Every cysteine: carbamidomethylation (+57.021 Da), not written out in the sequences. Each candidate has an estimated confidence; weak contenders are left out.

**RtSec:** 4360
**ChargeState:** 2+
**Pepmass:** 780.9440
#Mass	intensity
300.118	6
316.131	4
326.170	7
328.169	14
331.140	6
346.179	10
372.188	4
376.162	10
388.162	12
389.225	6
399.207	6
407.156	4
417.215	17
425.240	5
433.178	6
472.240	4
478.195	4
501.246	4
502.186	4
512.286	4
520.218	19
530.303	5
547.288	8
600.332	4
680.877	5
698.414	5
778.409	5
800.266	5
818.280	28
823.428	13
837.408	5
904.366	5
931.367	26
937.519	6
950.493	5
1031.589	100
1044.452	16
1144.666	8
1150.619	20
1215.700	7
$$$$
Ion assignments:
- b3-H2O, 328.169
- b3, 346.179
- b4-H2O, 399.207
- b4, 417.215
- b5-H2O, 512.286
- b5, 530.303
- y9, 1031.589
- y10, 1144.666
- y11, 1215.700
Leading candidate: MTLAIPLADILAYR
Probability correct: 60%
Could also be: none

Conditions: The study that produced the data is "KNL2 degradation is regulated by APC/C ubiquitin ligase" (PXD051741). Material from Arabidopsis thaliana was analysed. GS-tagged KNL2 was affinity-purified on IgG magnetic beads from PSB-D cell extracts, separated by SDS-PAGE, and the gel lanes were sliced and digested in-gel with trypsin. Peptides were run on a C18 nanoLC coupled to a maXis plus UHR-QTOF with DDA and CID. The sample: extract: IgG bead affinity purification, in-gel tryptic digest. Proteolytic enzyme: trypsin. The peptides were measured on maXis.